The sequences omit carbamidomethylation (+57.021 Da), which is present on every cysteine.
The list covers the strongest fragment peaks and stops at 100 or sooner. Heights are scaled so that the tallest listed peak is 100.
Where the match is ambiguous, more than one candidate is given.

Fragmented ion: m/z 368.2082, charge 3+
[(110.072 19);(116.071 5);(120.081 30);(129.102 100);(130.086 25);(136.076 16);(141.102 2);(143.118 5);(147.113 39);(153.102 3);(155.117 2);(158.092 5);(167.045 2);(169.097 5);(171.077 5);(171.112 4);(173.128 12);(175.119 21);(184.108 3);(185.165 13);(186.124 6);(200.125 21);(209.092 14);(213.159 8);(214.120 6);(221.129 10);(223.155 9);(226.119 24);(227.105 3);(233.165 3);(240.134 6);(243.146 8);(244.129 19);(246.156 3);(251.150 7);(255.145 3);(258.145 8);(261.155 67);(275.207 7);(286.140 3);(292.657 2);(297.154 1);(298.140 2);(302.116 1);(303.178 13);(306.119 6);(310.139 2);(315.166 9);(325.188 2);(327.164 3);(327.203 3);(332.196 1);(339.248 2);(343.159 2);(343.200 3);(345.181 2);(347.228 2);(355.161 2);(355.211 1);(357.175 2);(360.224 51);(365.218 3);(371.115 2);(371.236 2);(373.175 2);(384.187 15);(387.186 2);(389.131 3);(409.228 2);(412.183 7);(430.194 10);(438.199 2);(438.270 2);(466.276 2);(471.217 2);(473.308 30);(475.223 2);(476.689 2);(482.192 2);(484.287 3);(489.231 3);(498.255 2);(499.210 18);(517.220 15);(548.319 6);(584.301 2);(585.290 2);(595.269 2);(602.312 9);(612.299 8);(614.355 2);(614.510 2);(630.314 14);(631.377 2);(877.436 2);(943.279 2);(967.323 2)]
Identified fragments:
y1 +K 147.113
y2 +N 261.155
y3 +V 360.224
y4 +I 473.308
b2 +KE 258.145
b3 +G 315.166
b4 +D 430.194
b5 +S 517.220
b6 +L 630.314
y1-H2O 129.102
y1-NH3 130.086
y2-H2O 243.146
y2-NH3 244.129
y3-NH3 343.200
b2-H2O 240.134
b3-H2O 297.154
b3-NH3 298.140
b4-H2O 412.183
b5-H2O 499.210
b6-H2O 612.299
a5 489.231
a6 602.312
internal-IVN 327.203
internal-GDSL 373.175
internal-EGDS 389.131
Call: KEGDSLIVNK
Estimated confidence: 99%
Mass error: -0.2 ppm | Explained intensity: 54% | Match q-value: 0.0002 | Species: Apis mellifera

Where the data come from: The sample analysed here came from Apis mellifera. Nurse bee antennae homogenized in liquid nitrogen, urea/thiourea/CHAPS lysis, trypsin digestion, high pH reversed-phase fractionation into 7 fractions; nano-LC-MS/MS on Q Exactive HF with EASY-nLC 1200; label-free quantification in PEAKS. Digest: trypsin.